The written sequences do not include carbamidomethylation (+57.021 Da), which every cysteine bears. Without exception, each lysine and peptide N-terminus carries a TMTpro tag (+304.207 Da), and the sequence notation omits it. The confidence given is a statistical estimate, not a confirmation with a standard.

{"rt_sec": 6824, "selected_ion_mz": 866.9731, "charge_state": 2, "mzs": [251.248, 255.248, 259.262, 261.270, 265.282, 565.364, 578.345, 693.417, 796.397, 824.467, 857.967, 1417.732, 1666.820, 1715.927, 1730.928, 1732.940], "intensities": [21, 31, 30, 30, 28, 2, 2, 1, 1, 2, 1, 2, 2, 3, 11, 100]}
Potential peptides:
#1 LCMSLMQNK (0.90)
Mods: only the fixed ones; Calculated mass: 1731.9331 Da; Explained intensity: 40%; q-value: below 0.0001; Order not shown by the fragments: L1-S4, N8-K9
Explained peaks:
ion	m/z
y2	565.364
y3	693.417
b4	796.397
y4	824.467
precursor-H2O²⁺	857.967
precursor	1732.940

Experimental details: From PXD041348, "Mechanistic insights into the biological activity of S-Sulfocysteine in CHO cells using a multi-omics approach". Source species: Cricetulus griseus. Experimental condition: run type: fraction series; strain: CHO-K1 GS; material: cells; extract: tryptic peptides, high pH reversed-phase fraction; fraction: fraction 4. enzyme=trypsin. The data come from timsTOF Pro.